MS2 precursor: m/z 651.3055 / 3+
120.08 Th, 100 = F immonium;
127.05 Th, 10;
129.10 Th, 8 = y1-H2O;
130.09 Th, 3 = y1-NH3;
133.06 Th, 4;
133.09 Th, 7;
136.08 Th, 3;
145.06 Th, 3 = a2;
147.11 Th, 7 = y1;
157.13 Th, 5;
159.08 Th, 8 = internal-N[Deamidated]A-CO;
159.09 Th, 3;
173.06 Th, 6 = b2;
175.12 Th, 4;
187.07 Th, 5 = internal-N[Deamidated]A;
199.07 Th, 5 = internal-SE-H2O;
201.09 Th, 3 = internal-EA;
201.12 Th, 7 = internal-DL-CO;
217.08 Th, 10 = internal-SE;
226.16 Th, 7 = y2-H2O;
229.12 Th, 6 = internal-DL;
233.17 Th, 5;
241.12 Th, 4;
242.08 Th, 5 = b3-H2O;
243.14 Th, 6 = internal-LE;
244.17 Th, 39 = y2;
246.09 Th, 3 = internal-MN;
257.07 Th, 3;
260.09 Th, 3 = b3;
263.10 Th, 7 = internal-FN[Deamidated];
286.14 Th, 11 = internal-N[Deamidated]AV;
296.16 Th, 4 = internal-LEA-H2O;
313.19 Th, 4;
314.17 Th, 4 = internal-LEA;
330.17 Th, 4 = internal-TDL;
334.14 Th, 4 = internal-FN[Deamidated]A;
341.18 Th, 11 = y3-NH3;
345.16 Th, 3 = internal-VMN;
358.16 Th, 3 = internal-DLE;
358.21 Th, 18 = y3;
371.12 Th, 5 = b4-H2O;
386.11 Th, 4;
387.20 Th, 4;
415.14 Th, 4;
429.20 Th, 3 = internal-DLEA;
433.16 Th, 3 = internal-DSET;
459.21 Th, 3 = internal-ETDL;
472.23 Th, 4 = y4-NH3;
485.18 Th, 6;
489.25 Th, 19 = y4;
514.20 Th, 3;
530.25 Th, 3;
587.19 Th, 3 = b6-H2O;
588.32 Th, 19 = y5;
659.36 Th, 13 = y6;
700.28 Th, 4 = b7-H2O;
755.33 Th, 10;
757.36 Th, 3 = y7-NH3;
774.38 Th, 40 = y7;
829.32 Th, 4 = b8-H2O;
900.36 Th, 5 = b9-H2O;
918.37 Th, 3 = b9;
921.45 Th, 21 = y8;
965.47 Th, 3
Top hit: GDSETDLEALFN[Deamidated]AVMNPK - very high
Modified residues: deamidation on N12 | Formula: C83H130N20O32S | Monoisotopic mass: 1950.8881 Da | Explained intensity: 83% | Source protein: Transcriptional coactivator YAP1 (YAP1, P46937) | Protein's organism: Homo sapiens | Precursor neutral mass: 1950.895 Da

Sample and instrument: This one is from Homo sapiens. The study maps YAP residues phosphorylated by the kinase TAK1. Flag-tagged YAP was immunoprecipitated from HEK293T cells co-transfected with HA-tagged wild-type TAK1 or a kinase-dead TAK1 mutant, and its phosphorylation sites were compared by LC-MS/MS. Experimental condition: strain: HEK293T; material: cells; genotype: Flag-YAP with HA-TAK1 overexpression; extract: anti-Flag immunoprecipitate (YAP). The peptides result from digestion with trypsin. The instrument was LTQ Orbitrap Elite, and the fragmentation method was HCD.